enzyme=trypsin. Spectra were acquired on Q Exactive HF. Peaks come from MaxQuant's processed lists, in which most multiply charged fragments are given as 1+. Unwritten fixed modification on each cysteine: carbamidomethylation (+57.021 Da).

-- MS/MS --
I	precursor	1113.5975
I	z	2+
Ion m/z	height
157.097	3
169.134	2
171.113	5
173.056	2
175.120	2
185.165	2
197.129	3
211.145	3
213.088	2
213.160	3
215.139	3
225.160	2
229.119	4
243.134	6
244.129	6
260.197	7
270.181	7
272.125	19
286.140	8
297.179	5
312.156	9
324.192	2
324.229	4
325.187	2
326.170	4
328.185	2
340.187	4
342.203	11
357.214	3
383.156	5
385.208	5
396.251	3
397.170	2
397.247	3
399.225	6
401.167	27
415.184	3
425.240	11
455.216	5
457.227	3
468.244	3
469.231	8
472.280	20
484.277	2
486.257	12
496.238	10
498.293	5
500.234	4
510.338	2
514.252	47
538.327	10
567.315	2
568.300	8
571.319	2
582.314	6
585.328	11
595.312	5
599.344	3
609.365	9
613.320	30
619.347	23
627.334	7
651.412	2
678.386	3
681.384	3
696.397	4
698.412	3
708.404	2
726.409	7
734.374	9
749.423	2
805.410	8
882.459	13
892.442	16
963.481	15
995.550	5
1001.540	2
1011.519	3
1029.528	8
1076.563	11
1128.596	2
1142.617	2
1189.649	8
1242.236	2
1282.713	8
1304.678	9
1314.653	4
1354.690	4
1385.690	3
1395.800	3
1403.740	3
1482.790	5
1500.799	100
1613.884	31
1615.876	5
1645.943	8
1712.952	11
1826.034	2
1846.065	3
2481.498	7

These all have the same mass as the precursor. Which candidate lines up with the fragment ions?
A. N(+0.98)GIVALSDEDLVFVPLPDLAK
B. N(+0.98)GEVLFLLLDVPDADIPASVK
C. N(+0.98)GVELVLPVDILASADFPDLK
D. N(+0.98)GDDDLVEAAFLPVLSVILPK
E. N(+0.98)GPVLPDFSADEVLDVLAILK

The peptide is N(+0.98)GVELVLPVDILASADFPDLK (C).

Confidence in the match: 99%
Peak assignments:
- int GV, 157.097
- int PV-CO, 169.134
- b(2)+, 173.056
- int LV-CO, 185.165
- int PV, 197.129
- int LP, 211.145
- int PD, 213.088
- int LV, 213.160
- int EL-CO, 215.139
- int VE, 229.119
- int EL, 243.134
- a(3)+, 244.129
- y(2)+, 260.197
- b(3)+, 272.125
- int GVE, 286.140
- int PVD, 312.156
- int VEL-H2O, 324.192
- int PDL, 326.170
- int VDI, 328.185
- int VEL, 342.203
- y(3)-H2O+, 357.214
- b(4)-H2O+, 383.156
- int GVEL, 399.225
- b(4)+, 401.167
- int LPVD, 425.240
- y(4)+, 472.280
- a(5)+, 486.257
- b(5)-H2O+, 496.238
- b(5)+, 514.252
- int PVDIL, 538.327
- a(6)+, 585.328
- b(6)-H2O+, 595.312
- int PVDILA, 609.365
- b(6)+, 613.320
- y(5)+, 619.347
- a(7)+, 698.412
- b(7)+, 726.409
- y(6)+, 734.374
- y(7)+, 805.410
- y(8)+, 892.442
- y(9)+, 963.481
- y(10)+, 1076.563
- y(11)+, 1189.649
- y(12)+, 1304.678
- y(13)+, 1403.740
- y(14)-H2O+, 1482.790
- y(14)+, 1500.799
- y(15)+, 1613.884
- y(16)+, 1712.952
- y(17)+, 1826.034